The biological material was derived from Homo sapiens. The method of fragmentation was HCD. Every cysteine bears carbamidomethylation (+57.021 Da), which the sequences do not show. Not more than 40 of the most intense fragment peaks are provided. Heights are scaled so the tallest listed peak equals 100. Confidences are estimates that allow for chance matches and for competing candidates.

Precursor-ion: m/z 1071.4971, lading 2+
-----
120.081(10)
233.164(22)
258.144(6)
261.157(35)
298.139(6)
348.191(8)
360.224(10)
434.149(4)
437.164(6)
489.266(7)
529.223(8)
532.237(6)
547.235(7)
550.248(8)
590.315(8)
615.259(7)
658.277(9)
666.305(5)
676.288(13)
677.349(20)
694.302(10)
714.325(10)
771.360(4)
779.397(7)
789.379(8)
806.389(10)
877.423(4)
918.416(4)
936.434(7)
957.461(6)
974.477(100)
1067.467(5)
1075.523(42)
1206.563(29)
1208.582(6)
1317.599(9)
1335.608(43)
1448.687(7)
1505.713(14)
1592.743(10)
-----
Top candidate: LFSSDSGIEMTPAESTEVNK [99%]
PTMs: none | Theoretical neutral mass: 2140.9834 Da | Mass error: -1.8 ppm | Bonds covered: 15 of 19 | From protein: Reticulon-1 (RTN1, Q16799) | Taxon: Homo sapiens | Precursor neutral mass: 2140.980 Da
Fragment ions: y9 = 974.477 | y12 = 1335.608 | y10 = 1075.523 | b2 = 261.157 | y11 = 1206.563 | a2 = 233.164 | y6 = 677.349 | y14 = 1505.713 | b7-H2O = 676.288 | b7 = 694.302 | y7 = 806.389 | y3 = 360.224 | y15 = 1592.743 | imm F = 120.081 | y12-H2O = 1317.599 | b3 = 348.191 | b8-H2O = 789.379 | y5 = 590.315 | b5 = 550.248 | y13 = 1448.687 | internal PAESTE = 615.259 | b9 = 936.434 | y4 = 489.266 | internal PAE = 298.139 | b5-H2O = 532.237 | internal FSSD = 437.164 | internal SGI = 258.144 | a7 = 666.305 | b10 = 1067.467 | b9-H2O = 918.416 | y8 = 877.423